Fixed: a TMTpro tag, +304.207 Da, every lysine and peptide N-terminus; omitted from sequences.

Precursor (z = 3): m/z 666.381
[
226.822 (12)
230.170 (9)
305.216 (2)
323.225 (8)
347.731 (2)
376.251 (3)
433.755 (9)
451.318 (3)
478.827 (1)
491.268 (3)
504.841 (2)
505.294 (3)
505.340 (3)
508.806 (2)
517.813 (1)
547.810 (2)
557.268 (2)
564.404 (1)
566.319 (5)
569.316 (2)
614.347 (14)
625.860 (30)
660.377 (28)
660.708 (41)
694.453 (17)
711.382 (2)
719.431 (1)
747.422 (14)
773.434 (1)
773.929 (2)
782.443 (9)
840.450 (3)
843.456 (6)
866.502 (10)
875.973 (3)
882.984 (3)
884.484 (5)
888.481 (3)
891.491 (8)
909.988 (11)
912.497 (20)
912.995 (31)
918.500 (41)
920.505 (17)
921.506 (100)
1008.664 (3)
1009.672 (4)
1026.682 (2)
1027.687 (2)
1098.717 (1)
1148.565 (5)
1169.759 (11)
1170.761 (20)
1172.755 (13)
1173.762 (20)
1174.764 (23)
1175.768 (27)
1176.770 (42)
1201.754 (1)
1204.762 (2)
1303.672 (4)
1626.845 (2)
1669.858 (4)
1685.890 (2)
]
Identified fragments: 694.453 y(3) | 347.731 y(3)²⁺ | 866.502 y(5) | 433.755 y(5)²⁺ | 491.268 y(6)²⁺ | 569.316 y(7)²⁺ | 625.860 y(8)²⁺ | 782.443 y(11)²⁺ | 505.294 b(2) | 747.422 b(4) | 508.806 b(6)²⁺ | 566.319 b(7)²⁺ | 1303.672 b(9) | 773.434 y(11)-H2O²⁺ | 773.929 y(11)-NH3²⁺ | 719.431 a(4) | 660.377 prec-H2O³⁺ | 660.708 prec-NH3³⁺ | 305.216 tag ion
Sequences that fit: {"EALELRDGDKSR": "high"}
Elemental formula: C72[13C]14H147N21[15N]4O28
Bond coverage: 7 of 11
Precursor neutral mass: 1996.121 Da

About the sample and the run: Protease: trypsin. MS instrument: Orbitrap Fusion Lumos.